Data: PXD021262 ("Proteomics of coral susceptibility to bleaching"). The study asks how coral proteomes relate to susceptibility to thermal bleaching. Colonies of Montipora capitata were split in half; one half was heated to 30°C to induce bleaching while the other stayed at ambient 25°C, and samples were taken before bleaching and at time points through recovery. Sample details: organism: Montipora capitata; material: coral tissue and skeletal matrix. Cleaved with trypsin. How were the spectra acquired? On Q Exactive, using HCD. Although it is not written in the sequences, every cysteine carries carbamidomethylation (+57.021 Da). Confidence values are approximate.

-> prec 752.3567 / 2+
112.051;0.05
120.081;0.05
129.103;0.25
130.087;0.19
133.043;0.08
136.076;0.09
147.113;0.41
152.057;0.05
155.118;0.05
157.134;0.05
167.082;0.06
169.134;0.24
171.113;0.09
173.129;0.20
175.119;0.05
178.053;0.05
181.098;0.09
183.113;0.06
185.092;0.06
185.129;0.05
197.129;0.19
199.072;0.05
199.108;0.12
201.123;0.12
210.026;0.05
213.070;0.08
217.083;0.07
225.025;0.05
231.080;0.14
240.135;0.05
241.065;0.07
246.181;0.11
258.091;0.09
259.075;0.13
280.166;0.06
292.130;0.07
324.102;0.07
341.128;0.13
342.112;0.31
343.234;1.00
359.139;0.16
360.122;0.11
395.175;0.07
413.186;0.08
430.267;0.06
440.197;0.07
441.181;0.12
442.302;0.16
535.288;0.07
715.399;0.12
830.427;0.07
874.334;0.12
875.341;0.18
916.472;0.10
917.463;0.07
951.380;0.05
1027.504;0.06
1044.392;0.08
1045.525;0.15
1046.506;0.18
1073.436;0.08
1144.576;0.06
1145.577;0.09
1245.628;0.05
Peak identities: 129.103 y1-H2O | 130.087 y1-NH3 | 133.043 a1 | 147.113 y1 | 246.181 y2 | 258.091 b2 | 341.128 b3-H2O | 343.234 y3 | 359.139 b3 | 440.197 b4-H2O | 442.302 y4 | 715.399 y7 | 830.427 y8 | 917.463 y9 | 1044.392 b10-H2O | 1046.506 y10 | 1145.577 y11
Proposed peptides:
1. CPTVESN(deam)GSEVPVK (confident, 98%)
Molecular formula: C62H102N16O25S
Calculated mass: 1502.6923 Da
Cleavages seen: 10 of 13
Residues the ladder does not order: C1-P2, G8-E10